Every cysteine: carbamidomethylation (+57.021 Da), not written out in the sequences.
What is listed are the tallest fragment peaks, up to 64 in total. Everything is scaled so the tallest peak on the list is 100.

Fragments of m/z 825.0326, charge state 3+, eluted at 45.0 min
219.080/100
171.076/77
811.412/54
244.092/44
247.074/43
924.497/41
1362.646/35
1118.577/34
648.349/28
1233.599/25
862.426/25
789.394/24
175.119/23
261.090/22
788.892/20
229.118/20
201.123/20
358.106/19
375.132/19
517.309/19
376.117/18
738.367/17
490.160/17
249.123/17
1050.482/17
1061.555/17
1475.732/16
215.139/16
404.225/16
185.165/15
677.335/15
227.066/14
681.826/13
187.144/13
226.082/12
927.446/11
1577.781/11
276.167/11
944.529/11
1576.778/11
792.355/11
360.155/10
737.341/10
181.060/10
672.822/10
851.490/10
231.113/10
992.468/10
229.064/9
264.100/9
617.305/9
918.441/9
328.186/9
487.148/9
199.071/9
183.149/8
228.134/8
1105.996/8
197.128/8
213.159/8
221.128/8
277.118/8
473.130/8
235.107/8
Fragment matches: 175.119: y1 +R; 276.167: y2 +T; 404.225: y3 +Q; 517.309: y4 +L; 648.349: y5 +M; 811.412: y6 +Y; 924.497: y7 +L; 1061.555: y8 +H; 1118.577: y9 +G; 1233.599: y10 +D; 617.305: y10^2+; 1362.646: y11 +E; 681.826: y11^2+; 1475.732: y12 +I; 738.367: y12^2+; 1576.778: y13 +T; 788.892: y13^2+; 862.426: y14^2+ +F; 992.468: y16^2+ +ME; 247.074: b2 +DM; 375.132: b3 +Q; 490.160: b4 +D; 672.822: y11-H2O^2+; 918.441: y15-NH3^2+; 229.064: b2-H2O; 358.106: b3-NH3; 473.130: b4-NH3; 219.080: a2; 187.144: int(TI-CO); 197.128: int(TI-H2O); 215.139: int(TI); 221.128: int(FT-CO); 231.113: int(FT-H2O); 244.092: int(QD); 249.123: int(FT); 261.090: int(ME); 277.118: int(EF); 376.117: int(DME); 789.394: y13^2+ M+1; 1577.781: y13 M+1
First choice: DMQDMEFTIEDGHLYMLQTR
Conf.: 99%
Mods: none; Theoretical neutral mass: 2472.0760 Da; Mass error: +0.0 ppm; Explained intensity: 72%; Cleavages seen: 17 of 19; Residues whose order the peaks leave open: D1-M2, M5-E6

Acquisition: Peptides were produced with trypsin as the protease. The peptide ions were fragmented by HCD; the mass spectrometer was Q Exactive.